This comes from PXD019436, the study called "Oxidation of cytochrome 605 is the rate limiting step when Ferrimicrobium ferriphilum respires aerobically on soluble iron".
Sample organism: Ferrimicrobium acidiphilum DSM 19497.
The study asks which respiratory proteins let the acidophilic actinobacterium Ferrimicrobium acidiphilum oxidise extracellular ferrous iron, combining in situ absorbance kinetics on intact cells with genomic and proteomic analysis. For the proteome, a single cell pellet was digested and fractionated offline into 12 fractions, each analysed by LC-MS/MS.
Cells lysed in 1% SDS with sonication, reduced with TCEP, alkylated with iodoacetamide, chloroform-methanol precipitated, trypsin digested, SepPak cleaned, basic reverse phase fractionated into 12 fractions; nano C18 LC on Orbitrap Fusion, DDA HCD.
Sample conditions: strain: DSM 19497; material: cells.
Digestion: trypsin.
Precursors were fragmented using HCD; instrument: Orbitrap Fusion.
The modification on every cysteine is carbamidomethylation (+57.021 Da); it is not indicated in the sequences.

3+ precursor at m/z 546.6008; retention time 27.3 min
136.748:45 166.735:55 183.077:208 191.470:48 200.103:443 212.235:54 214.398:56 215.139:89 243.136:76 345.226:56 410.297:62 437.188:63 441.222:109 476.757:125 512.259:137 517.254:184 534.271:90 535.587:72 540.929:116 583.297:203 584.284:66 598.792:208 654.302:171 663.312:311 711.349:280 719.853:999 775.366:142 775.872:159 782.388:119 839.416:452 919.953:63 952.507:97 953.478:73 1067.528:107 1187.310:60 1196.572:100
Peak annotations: 441.222 y3 | 512.259 y4 | 583.297 y5 | 711.349 y6 | 782.388 y7 | 839.416 y8 | 952.507 y9 | 476.757 y9^2+ | 1067.528 y10 | 534.271 y10^2+ | 1196.572 y11 | 598.792 y11^2+ | 663.312 y12^2+ | 719.853 y13^2+ | 200.103 b2 | 654.302 y12-H2O^2+ | 775.366 y14-NH3^2+ | 183.077 b2-NH3 | 540.929 precursor-NH3^3+ | 215.139 int LE-CO | 243.136 int LE | 775.872 y14-NH3^2+ isotope
Candidates:
#1 AQLEEN[+0.9840]LGAQAAHER	0.99
PTMs: deamidation on N6 | Elemental formula: C67H108N22O26 | Monoisotopic mass: 1636.7805 Da | Mass error: +0.0 ppm | Intensity explained: 83% | Source protein: L-glyceraldehyde 3-phosphate reductase (gpr1, A0A0D8FWV0)